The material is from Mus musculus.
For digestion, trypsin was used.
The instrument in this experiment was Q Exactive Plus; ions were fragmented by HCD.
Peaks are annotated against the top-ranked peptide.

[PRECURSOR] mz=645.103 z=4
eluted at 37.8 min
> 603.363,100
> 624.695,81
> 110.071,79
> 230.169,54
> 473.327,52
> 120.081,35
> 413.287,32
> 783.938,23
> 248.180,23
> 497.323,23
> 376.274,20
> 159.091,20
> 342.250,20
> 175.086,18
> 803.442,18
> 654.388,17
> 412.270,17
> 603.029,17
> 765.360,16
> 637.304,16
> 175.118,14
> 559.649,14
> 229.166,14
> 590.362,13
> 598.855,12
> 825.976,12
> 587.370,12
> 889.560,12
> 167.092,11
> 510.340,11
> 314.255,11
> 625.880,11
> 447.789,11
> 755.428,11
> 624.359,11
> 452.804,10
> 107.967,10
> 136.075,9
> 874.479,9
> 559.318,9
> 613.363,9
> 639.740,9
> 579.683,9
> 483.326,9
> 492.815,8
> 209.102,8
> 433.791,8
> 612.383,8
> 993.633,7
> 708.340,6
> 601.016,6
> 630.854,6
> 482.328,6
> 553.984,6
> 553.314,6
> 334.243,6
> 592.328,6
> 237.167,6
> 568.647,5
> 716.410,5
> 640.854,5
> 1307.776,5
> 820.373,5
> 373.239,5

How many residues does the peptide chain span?
Peptide length = 19 residues.

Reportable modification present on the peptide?
Yes. What should be reported: a TMT 6/10/11-plex tag on the N-terminus, oxidation on W11 and a TMT 6/10/11-plex tag on K19.

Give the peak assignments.
ion	m/z
immonium H	110.071
intact tag	230.169
y2	473.327
b12++	783.938
b7++	497.323
y1	376.274
immonium W	159.091
y5	803.442
b10++	654.388
b5++	412.270
b8++	590.362
y3	587.370
b9++	625.880
b6++	447.789
b11++	755.428
y6	874.479
b7	993.633
b2-NH3	482.328
b14+++	592.328
y2++	237.167
b13+++	568.647
y4	716.410
precursor-NH3++++	640.854
b10	1307.776

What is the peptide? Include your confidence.
(tmt)-RIPVQAVWAGW(ox)GHASENPK(tmt), probability 0.90

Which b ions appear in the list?
b5, b6, b7, b8, b9, b10, b11, b12, b13 and b14.

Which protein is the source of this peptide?
Acetyl-CoA carboxylase 1 (Acaca, Q5SWU9), residues 198 to 216 (other genes whose proteins hold it: 1).

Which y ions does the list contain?
y1, y2, y3, y4, y5 and y6.